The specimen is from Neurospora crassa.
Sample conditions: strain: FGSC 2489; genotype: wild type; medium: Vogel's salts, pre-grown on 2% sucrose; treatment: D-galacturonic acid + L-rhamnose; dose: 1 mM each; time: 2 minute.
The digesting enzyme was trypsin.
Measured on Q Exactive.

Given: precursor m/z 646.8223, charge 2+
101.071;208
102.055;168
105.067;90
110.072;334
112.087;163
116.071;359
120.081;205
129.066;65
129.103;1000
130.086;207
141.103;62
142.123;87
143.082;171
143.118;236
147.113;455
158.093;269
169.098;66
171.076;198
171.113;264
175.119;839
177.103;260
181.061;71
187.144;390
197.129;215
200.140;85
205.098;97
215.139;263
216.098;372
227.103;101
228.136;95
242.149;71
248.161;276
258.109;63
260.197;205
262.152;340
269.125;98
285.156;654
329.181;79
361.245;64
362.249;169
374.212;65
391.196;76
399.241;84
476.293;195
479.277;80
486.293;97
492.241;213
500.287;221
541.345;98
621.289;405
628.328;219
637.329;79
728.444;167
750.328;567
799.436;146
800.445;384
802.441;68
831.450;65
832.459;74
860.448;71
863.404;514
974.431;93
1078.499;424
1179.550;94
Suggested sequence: LTSQLEETESR
Posterior probability: 99%
Modified residues: none
Chemical formula: C52H89N15O23
Monoisotopic mass: 1291.6256 Da
Precursor mass error: +3.5 ppm
Share of listed intensity explained: 38%
Cleavages seen: 9 of 10
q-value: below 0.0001
Measured neutral mass: 1291.630 Da
Order not fixed by the main ion series: S3-Q4
Assignments: 175.119 is y1, 750.328 is y6, 863.404 is y7, 1078.499 is y9, 621.289 is y5, 187.144 is a2, 262.152 is y2, 158.093 is y1-NH3, 215.139 is b2, 197.129 is b2-H2O, 492.241 is y4, 101.071 is imm(Q), 102.055 is imm(E), 112.087 is imm(R-NH3), 1179.550 is y10, 974.431 is y8-NH3, 329.181 is int(SQL), 391.196 is y3